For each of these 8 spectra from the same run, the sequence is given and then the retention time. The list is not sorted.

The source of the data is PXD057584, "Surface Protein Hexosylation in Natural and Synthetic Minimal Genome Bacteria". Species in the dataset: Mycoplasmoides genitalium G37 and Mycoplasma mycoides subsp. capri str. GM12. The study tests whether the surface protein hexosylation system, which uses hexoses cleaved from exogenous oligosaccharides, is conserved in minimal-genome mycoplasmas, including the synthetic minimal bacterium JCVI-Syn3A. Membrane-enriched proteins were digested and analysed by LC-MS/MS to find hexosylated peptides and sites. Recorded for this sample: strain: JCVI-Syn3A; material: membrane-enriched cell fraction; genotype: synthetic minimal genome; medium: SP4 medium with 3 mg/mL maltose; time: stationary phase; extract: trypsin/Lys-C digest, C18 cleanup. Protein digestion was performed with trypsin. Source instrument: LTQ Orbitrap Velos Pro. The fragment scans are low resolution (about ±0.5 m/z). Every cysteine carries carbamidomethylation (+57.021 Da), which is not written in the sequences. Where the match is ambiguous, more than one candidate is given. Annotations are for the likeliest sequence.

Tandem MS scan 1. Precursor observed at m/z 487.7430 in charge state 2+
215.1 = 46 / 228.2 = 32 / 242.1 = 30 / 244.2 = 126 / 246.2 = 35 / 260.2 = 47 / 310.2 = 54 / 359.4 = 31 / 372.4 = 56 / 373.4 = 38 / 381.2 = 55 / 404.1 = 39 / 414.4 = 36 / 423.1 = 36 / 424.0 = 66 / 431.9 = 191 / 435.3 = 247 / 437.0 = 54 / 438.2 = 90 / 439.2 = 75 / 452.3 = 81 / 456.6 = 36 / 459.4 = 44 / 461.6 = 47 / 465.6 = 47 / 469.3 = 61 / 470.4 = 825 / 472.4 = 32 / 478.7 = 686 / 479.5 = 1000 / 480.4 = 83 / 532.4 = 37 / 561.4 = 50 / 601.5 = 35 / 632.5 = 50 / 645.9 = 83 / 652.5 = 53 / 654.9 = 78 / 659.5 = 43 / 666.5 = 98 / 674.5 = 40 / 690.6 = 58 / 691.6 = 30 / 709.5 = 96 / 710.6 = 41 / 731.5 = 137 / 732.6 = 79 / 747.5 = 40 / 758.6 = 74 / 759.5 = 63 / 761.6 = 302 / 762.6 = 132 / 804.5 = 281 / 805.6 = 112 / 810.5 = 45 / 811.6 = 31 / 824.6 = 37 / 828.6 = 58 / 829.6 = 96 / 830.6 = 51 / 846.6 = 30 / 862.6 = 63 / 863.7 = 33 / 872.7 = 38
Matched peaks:
- y2+ +PK, 244.2
- y3+ +D, 359.4
- y5+ +TT, 561.4
- y6+ +A, 632.5
- y7+ +D, 747.5
- y8+ +G, 804.5
- b3+ +GIG, 228.2
- b5+ +DA, 414.4
- b8+ +TTD, 731.5
- b9+ +P, 828.6
- b9-H2O+, 810.5
- precursor-H2O++, 478.7
- b8+ M+1, 732.6
- y8+ M+1, 805.6
Candidates:
1. GIGDATTDPK - near certain
Recorded at 24.0 min

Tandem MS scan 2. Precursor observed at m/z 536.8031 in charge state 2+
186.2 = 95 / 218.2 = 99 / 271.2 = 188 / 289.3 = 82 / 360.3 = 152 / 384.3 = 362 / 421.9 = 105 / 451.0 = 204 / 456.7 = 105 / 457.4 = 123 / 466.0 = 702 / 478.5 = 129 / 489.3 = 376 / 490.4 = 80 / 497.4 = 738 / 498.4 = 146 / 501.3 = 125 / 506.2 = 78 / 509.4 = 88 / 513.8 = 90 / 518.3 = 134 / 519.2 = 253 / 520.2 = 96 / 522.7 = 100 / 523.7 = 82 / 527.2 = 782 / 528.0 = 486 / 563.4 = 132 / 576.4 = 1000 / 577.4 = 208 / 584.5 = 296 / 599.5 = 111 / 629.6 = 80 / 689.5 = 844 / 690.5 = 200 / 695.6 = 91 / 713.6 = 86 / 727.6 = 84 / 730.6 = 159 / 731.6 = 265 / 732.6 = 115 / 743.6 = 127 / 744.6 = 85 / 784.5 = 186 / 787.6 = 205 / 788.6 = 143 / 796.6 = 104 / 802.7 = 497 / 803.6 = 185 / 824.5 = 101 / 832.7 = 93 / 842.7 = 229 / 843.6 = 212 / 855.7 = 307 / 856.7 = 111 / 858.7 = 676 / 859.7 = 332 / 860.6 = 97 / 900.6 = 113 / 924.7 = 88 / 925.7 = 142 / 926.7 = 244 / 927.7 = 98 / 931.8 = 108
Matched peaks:
- y2+ +AK, 218.2
- y3+ +A, 289.3
- y4+ +A, 360.3
- y5+ +E, 489.3
- y6+ +S, 576.4
- y7+ +I, 689.5
- y8+ +L, 802.7
- y9++ +Q, 466.0
- b3+ +AAQ, 271.2
- b4+ +L, 384.3
- b5+ +I, 497.4
- b6+ +S, 584.5
- b7+ +E, 713.6
- b8+ +A, 784.5
- b9+ +A, 855.7
- b10+ +A, 926.7
- b7-H2O+, 695.6
- y5+ M+1, 490.4
- b5+ M+1, 498.4
- y6+ M+1, 577.4
- y7+ M+1, 690.5
- y8+ M+1, 803.6
- b9+ M+1, 856.7
- b10+ M+1, 927.7
Candidates:
1. AAQLISEAAAK - near certain
Recorded at 30.6 min

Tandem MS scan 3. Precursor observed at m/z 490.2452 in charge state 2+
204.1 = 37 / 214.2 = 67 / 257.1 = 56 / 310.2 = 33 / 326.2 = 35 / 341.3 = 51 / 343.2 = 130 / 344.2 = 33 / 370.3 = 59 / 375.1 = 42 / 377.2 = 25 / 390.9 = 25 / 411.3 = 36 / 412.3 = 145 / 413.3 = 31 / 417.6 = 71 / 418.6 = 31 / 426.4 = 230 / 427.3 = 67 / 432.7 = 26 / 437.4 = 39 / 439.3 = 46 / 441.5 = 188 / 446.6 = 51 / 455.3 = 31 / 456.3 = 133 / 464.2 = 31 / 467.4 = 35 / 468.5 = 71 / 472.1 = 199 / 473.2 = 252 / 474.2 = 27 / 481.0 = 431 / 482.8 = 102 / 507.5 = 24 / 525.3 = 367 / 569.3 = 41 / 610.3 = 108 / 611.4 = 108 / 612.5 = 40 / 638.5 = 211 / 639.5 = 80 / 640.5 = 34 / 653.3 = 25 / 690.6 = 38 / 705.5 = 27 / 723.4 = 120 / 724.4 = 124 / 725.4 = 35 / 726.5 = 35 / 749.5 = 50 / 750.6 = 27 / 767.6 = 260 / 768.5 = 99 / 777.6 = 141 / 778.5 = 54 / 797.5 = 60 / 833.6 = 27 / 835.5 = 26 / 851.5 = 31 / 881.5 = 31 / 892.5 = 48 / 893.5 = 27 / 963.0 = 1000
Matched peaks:
- y2+ +YK, 310.2
- y3+ +E, 439.3
- y5+ +NG, 610.3
- y6+ +L, 723.4
- y7+ +Q, 851.5
- y7++, 426.4
- b3+ +GAQ, 257.1
- b4+ +L, 370.3
- b5-NH3+, 467.4
- b7-NH3+, 653.3
- a5+, 456.3
- precursor-H2O++, 481.0
Candidates:
1. GAQLNGEYK - near certain
Recorded at 25.1 min

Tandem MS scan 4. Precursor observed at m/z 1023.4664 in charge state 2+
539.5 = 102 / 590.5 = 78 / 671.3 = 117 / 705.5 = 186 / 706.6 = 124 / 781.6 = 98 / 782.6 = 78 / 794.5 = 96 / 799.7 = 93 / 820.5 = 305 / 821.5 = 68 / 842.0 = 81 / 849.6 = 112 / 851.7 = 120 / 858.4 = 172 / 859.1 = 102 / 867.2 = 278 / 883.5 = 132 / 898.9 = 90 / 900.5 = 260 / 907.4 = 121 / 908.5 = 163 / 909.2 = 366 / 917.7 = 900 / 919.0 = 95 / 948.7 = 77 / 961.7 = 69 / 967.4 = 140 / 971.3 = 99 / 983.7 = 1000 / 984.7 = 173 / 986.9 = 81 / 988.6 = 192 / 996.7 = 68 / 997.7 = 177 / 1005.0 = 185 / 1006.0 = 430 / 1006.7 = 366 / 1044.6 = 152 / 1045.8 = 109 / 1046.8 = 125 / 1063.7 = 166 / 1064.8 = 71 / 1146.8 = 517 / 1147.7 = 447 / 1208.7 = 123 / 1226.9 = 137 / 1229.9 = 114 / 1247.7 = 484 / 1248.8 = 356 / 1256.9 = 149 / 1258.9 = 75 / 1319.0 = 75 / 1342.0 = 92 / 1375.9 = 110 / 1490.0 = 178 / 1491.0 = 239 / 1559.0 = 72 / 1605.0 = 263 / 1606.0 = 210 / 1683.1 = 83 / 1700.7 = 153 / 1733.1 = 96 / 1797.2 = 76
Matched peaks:
- y5+, 590.5
- y6+ +D, 705.5
- y7+ +D, 820.5
- y8+ +Y, 983.7
- y9+ +Y, 1146.8
- y10+ +T, 1247.7
- y11+ +Q, 1375.9
- y12+ +N, 1490.0
- y13+ +D, 1605.0
- y14+ +Q, 1733.1
- y14++, 867.2
- y15++ +T, 917.7
- y16++ +V, 967.4
- b7+, 799.7
- b8+ +T, 900.5
- b9+ +Y, 1063.7
- b10+ +Y, 1226.9
- b11+ +D, 1342.0
- b5-H2O+, 539.5
- b7-H2O+, 781.6
- b8-NH3+, 883.5
- b9-NH3+, 1046.8
- b10-H2O+, 1208.7
- y7+ M+1, 821.5
- y8+ M+1, 984.7
- b9+ M+1, 1064.8
- y9+ M+1, 1147.7
- y10+ M+1, 1248.8
- y13+ M+1, 1606.0
Candidates:
1. IVTQDNQTYYDDENLSK - near certain
Recorded at 31.8 min

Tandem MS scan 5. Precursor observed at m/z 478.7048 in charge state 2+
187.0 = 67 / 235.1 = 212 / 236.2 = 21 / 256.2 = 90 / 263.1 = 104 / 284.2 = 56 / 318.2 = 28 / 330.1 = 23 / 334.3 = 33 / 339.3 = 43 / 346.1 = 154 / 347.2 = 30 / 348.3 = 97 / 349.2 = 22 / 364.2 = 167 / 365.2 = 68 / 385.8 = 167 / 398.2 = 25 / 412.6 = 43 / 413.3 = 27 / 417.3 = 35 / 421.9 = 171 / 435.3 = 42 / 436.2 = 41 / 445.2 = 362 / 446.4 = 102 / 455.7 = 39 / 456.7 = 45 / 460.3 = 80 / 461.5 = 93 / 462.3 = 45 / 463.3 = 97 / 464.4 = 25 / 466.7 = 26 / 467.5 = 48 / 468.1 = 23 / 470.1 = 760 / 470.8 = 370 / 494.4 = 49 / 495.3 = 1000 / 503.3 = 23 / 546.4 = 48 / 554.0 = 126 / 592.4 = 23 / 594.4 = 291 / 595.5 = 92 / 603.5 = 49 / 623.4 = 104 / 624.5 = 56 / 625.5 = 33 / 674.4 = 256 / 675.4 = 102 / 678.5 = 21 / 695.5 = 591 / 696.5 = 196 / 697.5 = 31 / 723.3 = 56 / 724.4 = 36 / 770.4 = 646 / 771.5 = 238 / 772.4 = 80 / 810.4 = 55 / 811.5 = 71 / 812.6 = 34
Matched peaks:
- y4+, 494.4
- y5+ +E, 623.4
- y6+ +F, 770.4
- y6++, 385.8
- b2+ +GE, 187.0
- b3+ +F, 334.3
- b4+ +E, 463.3
- b5+ +E, 592.4
- b7+ +M[+15.9949]A, 810.4
- y3-NH3+, 348.3
- b4-H2O+, 445.2
- precursor-H2O++, 470.1
- b4-H2O+ M+1, 446.4
- b4+ M+1, 464.4
- y5+ M+1, 624.5
- y6+ M+1, 771.5
Candidates:
1. GEFEEM[+15.9949]AK - near certain
Recorded at 28.5 min

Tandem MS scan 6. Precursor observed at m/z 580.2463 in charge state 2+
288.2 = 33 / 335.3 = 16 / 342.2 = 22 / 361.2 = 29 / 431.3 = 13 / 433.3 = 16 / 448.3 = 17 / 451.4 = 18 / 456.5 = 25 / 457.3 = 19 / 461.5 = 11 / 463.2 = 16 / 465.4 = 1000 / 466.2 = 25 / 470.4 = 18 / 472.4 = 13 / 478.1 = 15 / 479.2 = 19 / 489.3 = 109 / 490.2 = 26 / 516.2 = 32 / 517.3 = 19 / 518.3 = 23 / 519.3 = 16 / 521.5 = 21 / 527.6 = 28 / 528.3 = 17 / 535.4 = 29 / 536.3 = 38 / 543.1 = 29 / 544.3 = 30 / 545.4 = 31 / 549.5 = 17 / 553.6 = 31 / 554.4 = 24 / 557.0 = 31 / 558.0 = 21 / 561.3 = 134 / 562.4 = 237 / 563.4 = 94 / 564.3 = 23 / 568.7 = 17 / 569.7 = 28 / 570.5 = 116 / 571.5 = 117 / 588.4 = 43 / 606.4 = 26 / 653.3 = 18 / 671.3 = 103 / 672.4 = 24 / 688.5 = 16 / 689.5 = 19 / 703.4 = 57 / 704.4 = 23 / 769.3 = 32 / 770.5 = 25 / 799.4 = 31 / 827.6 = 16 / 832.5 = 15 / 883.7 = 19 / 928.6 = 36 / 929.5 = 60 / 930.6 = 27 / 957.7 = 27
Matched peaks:
- y3+ +EGR, 361.2
- y4+ +Q, 489.3
- y5+ +V, 588.4
- y6+ +D, 703.4
- y8+ +PE, 929.5
- y8++, 465.4
- b6+, 671.3
- b7+ +Q, 799.4
- a5+, 544.3
- precursor-H2O++, 571.5
- y4+ M+1, 490.2
- b6+ M+1, 672.4
- y6+ M+1, 704.4
- y8+ M+1, 930.6
Candidates:
1. DDPEDVQEGR - near certain
Recorded at 23.2 min

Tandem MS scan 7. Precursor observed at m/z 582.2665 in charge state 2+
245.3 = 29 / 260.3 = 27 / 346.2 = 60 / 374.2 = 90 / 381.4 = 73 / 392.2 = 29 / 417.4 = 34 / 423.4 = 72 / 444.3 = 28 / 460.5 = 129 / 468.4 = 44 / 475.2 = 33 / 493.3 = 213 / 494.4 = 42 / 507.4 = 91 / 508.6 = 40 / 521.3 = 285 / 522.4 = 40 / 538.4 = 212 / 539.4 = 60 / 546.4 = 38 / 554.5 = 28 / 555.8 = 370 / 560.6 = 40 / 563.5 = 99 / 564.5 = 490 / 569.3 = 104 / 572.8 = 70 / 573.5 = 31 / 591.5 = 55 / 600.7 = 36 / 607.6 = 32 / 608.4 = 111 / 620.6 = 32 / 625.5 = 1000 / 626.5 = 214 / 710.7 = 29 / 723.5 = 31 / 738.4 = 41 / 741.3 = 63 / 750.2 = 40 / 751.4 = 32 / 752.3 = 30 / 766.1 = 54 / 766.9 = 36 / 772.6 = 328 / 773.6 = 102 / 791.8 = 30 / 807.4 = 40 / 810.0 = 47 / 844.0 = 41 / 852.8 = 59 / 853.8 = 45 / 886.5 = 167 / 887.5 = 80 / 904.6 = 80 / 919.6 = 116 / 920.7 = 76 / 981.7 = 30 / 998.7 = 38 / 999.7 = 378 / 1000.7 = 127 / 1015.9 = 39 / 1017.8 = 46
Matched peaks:
- y2+ +IK, 260.3
- y3+ +Y, 423.4
- y4+ +D, 538.4
- y5+ +S, 625.5
- y6+ +F, 772.6
- y7+ +F, 919.6
- y7++, 460.5
- b2+ +ED, 245.3
- b3+ +F, 392.2
- b4+ +F, 539.4
- b5+ +S, 626.5
- b7+ +DY, 904.6
- b3-H2O+, 374.2
- b4-H2O+, 521.3
- b5-H2O+, 608.4
- b6-H2O+, 723.5
- b7-H2O+, 886.5
- b8-H2O+, 999.7
- precursor-H2O++, 573.5
- b4-H2O+ M+1, 522.4
- y6+ M+1, 773.6
- b7-H2O+ M+1, 887.5
- y7+ M+1, 920.7
- b8-H2O+ M+1, 1000.7
Candidates:
1. EDFFSDYIK - near certain
Recorded at 38.9 min

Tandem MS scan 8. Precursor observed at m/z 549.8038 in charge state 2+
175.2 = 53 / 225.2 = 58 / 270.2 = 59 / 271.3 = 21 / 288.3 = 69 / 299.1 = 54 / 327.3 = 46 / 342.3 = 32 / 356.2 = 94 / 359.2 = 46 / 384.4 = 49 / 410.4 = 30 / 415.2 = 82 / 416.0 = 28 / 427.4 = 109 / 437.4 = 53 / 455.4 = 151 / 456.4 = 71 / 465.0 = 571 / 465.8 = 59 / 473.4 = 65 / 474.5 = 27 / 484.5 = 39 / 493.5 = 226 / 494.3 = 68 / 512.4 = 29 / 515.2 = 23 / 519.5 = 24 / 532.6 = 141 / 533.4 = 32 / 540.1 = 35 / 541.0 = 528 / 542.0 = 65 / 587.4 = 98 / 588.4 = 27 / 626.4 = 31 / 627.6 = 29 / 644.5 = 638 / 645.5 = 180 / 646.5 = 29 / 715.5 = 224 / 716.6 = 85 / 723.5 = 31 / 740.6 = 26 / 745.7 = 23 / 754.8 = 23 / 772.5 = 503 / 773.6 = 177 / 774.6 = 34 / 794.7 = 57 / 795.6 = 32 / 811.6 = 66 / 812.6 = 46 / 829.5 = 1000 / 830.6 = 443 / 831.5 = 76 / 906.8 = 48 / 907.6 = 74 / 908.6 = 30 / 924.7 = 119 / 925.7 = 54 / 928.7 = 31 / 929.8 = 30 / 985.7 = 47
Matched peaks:
- y1+ +R, 175.2
- y2+ +I, 288.3
- y4+ +NA, 473.4
- y5+ +N, 587.4
- y6+ +G, 644.5
- y7+ +A, 715.5
- y8+ +G, 772.5
- y9+ +G, 829.5
- y9++, 415.2
- y10++ +V, 465.0
- y11+ +G, 985.7
- y11++, 493.5
- b3+ +LGV, 270.2
- b4+ +G, 327.3
- b5+ +G, 384.4
- b7+ +AG, 512.4
- b8+ +N, 626.4
- b9+ +N, 740.6
- b11+ +AI, 924.7
- y3-NH3+, 342.3
- b6-H2O+, 437.4
- b9-NH3+, 723.5
- b11-NH3+, 907.6
- a5+, 356.2
- a6+, 427.4
- b6+ or y4-H2O+, 455.4
- precursor-H2O++, 541.0
- y4+ M+1, 474.5
- y5+ M+1, 588.4
- y6+ M+1, 645.5
- y7+ M+1, 716.6
- y8+ M+1, 773.6
- y9+ M+1, 830.6
- b11-NH3+ M+1, 908.6
- b11+ M+1, 925.7
Candidates:
1. LGVGGAGNNAIR - near certain
Recorded at 30.0 min